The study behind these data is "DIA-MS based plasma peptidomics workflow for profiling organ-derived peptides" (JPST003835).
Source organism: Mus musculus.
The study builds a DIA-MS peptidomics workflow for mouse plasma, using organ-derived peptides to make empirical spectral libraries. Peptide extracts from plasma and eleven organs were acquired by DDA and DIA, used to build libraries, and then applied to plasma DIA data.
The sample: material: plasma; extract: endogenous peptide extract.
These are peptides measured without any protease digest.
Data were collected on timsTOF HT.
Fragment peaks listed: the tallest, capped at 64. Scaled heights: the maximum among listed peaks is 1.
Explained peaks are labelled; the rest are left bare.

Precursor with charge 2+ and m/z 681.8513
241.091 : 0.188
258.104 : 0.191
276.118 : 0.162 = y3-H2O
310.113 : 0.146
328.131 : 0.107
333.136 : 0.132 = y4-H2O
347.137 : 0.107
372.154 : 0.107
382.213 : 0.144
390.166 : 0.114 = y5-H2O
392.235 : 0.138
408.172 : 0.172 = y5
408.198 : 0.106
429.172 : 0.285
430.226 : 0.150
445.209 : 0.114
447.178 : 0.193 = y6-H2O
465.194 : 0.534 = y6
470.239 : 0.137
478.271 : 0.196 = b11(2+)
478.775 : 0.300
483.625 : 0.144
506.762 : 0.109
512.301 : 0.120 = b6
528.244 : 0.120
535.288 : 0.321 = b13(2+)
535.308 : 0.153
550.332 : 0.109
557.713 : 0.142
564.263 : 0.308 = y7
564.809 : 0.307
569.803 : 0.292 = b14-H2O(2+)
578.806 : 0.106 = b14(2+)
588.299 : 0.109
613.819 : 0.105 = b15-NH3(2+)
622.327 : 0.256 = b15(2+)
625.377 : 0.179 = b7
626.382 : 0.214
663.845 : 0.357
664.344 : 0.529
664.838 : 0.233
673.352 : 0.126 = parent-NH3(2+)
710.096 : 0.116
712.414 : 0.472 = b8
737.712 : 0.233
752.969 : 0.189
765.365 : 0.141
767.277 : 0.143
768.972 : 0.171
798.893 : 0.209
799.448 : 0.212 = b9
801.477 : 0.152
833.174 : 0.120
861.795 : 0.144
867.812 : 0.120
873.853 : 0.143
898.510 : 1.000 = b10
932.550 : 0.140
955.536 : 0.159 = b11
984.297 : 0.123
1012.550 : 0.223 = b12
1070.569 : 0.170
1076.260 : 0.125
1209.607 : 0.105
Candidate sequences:
  RAIGGGLSSVGGGSST, near certain, 99%
Mods: none | Matched intensity: 42% | Backbone bonds with an ion: 10 of 15 | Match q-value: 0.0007 | From protein: Keratin, type II cytoskeletal 6A (KRT6A, P02538) | Measured neutral mass: 1361.688 Da